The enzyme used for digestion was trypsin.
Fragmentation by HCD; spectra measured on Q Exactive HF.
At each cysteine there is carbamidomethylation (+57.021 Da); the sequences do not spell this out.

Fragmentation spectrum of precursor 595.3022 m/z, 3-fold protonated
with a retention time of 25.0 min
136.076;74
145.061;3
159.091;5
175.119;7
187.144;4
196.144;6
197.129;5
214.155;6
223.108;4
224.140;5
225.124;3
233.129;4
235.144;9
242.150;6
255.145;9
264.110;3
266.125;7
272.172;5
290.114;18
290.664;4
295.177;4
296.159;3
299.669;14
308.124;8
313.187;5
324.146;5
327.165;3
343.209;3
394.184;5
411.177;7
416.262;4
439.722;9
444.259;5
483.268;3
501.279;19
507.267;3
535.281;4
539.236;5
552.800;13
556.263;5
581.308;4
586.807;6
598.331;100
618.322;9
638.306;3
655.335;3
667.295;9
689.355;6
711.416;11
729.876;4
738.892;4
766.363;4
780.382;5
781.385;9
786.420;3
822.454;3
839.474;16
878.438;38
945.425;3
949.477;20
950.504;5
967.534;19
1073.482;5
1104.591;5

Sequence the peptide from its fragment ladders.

Precursor (3+) at m/z 595.3022: neutral mass 1782.885 Da.

y ions in order from the C-terminus, measured from water plus a proton (19.018):
y1 175.119: +156.101 = R
y2 272.172: +97.053 = P
y3 343.209: +71.037 = A
y4 444.259: +101.050 = T
y5 501.279: +57.020 = G
y6 598.331: +97.052 = P
y7 711.416: +113.085 = L/I
y8 839.474: +128.058 = Q
y9 967.534: +128.060 = Q
y10 1104.591: +137.057 = H
Between the last y ion and the whole peptide (MH+): 679.30 = an unresolved gap

b ladder from the N-terminus, baseline proton = 1.007:
b2 145.061: +144.054 = tentatively G + S, order unknown
b3 308.124: +163.063 = Y
b? 945.425: +637.301 = an unresolved gap
b? 1073.482: +128.057 = Q

Given the precursor mass, the b ion at 308.124 and the y ion at 1104.591 break bonds that are 372.18 apart: an unresolved gap

Reading, N- to C-terminus: [gap 144.054]Y[gap 372.18]HQQLPGTAPR (unresolved stretches are given as masses). Leu and Ile weigh the same, so both are written L.

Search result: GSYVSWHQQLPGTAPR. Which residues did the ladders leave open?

144.054 = GS (calculated 144.053)
372.18 = VSW (calculated 372.180)
Total: 1782.880 Da calculated, 1782.885 Da from the precursor.

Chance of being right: 0.99
Annotation:
* 175.119 = y1
* 272.172 = y2
* 343.209 = y3
* 444.259 = y4
* 501.279 = y5
* 598.331 = y6
* 299.669 = y6 2+
* 711.416 = y7
* 839.474 = y8
* 967.534 = y9
* 1104.591 = y10
* 552.800 = y10 2+
* 689.355 = y12 2+
* 738.892 = y13 2+
* 145.061 = b2
* 308.124 = b3
* 945.425 = b8
* 1073.482 = b9
* 255.145 = y2-NH3
* 483.268 = y5-H2O
* 581.308 = y6-NH3
* 290.664 = y6-H2O 2+
* 822.454 = y8-NH3
* 950.504 = y9-NH3
* 290.114 = b3-H2O
* 214.155 = internal QL-CO
* 242.150 = internal QL
* 266.125 = internal HQ
* 324.146 = internal WH
* 327.165 = internal PGTA
* 394.184 = internal HQQ
* 411.177 = internal SWH
* 507.267 = internal HQQL
* 539.236 = internal SWHQ
* 136.076 = immonium Y
* 159.091 = immonium W